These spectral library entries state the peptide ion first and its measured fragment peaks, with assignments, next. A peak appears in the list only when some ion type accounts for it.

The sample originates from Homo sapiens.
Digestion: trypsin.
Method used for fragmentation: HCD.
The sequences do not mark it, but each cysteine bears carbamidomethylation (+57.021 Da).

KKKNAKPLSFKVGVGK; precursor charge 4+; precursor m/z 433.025
m=120.081 i=40 <Imm-F>
m=129.102 i=999 <b2++>
m=130.086 i=54 <y1-NH3>
m=147.113 i=39 <y1>
m=183.149 i=240 <internal-PL-CO>
m=186.123 i=114 <y2-H2O>
m=204.134 i=229 <y2>
m=211.143 i=121 <internal-PL>
m=257.196 i=35 <b2>
m=298.177 i=47 <internal-PLS>
m=303.203 i=54 <y3>
m=341.223 i=124 <b6-NH3++>
m=344.545 i=90 <y10+++>
m=349.738 i=58 <b6++>
m=360.223 i=358 <y4>
m=424.267 i=41 <b11+++>
m=428.768 i=141 <parent-NH3++++>
m=429.019 i=136 <parent-NH3++++ 13C>
m=442.277 i=85 <internal-KKNA>
m=457.293 i=48 <b12+++>
m=459.289 i=241 <y5>
m=516.312 i=210 <y10++>
m=553.348 i=41 <b5-NH3>
m=570.370 i=130 <b5>
m=571.852 i=50 <b10++>
m=734.460 i=36 <y7>
m=821.487 i=149 <y8>
Conf.: 0.99

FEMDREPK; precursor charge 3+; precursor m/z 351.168
m=120.081 i=999 <Imm-F>
m=129.103 i=310 <y1-H2O>
m=130.087 i=195 <y1-NH3>
m=147.113 i=355 <y1>
m=244.166 i=285 <y2>
m=249.123 i=185 <a2>
m=388.192 i=202 <y6++>
m=443.710 i=207 <y7-H2O++>
m=452.714 i=229 <y7++>
m=532.222 i=189 <internal-EMDR>
Conf.: 0.98